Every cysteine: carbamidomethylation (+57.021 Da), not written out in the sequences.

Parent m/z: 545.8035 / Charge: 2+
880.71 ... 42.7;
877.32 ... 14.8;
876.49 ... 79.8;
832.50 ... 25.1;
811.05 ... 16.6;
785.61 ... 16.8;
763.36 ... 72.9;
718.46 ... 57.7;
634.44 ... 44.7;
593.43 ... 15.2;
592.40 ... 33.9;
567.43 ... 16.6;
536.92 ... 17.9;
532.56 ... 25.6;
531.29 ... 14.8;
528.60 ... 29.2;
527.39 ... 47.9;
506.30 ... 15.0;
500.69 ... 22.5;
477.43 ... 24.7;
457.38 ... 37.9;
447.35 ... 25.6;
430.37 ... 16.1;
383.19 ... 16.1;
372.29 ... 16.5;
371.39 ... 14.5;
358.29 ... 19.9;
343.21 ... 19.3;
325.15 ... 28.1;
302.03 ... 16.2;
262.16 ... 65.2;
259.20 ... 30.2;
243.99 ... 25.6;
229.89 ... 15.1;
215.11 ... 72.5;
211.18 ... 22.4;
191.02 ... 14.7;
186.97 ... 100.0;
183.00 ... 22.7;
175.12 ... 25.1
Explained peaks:
876.49: y7
763.36: y6
215.11: b2
262.16: y2
634.44: y5
457.38: b4
175.12: y1
358.29: y3-NH3
536.92: parent-H2O++
506.30: y4
877.32: y7 isotope
Putative peptide: TLIEQMLSR - firm
PTMs: none
Chemical formula: C46H83N13O15S
Calculated mass: 1089.5852 Da
Error: +6.6 ppm
Share of listed intensity explained: 38%
Bond coverage: 6 of 8
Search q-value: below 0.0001

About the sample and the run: Sample organism: Escherichia coli. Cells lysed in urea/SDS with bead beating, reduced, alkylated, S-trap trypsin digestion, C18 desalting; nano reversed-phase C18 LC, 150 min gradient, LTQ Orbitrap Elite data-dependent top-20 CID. Peptides were generated by digestion with trypsin. The mass spectrometer used was LTQ Orbitrap Elite, with CID as the fragmentation method. Fragment m/z values are accurate only to about 0.5.